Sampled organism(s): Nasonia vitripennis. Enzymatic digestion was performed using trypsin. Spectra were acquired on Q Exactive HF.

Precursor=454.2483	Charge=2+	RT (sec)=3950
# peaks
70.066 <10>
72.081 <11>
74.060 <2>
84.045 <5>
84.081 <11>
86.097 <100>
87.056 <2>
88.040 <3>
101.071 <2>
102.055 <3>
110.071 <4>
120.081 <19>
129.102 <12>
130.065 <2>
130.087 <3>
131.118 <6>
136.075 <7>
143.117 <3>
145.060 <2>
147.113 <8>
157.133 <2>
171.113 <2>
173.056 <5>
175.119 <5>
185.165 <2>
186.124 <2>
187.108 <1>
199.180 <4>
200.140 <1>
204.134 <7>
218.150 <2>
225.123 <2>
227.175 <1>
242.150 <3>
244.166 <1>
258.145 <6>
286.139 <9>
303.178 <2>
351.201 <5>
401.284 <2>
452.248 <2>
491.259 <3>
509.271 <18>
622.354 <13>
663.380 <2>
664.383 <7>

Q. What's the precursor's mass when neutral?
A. Take the m/z, subtract 1.00728, multiply what remains by 2, and you get 906.482 Da.

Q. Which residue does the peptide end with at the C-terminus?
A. K = lysine.

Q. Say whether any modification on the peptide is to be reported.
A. No, nothing to report.

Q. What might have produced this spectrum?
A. SPTLGASFK (prob. 98%)

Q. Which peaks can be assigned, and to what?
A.
70.07  imm(P)
74.06  imm(T)
84.08  imm(K-NH3)
86.10  imm(L/I)
120.08  imm(F)
129.10  y1-H2O
130.09  y1-NH3
143.12  internal-LG-CO
147.11  y1
171.11  internal-LG
242.15  internal-LGA
258.15  a3
286.14  b3
452.25  y4
491.26  y5-H2O
509.27  y5
622.35  y6

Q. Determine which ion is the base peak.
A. Ion imm(L/I) is the peak at m/z 86.097: the immonium ion of leucine or isoleucine.

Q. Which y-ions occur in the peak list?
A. y1, y4, y5 and y6.

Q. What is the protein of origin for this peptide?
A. Uncharacterized protein (A0A7M7IPQ8), residues 112 to 120; number of other genes with the same peptide: 1.

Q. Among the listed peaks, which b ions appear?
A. b3.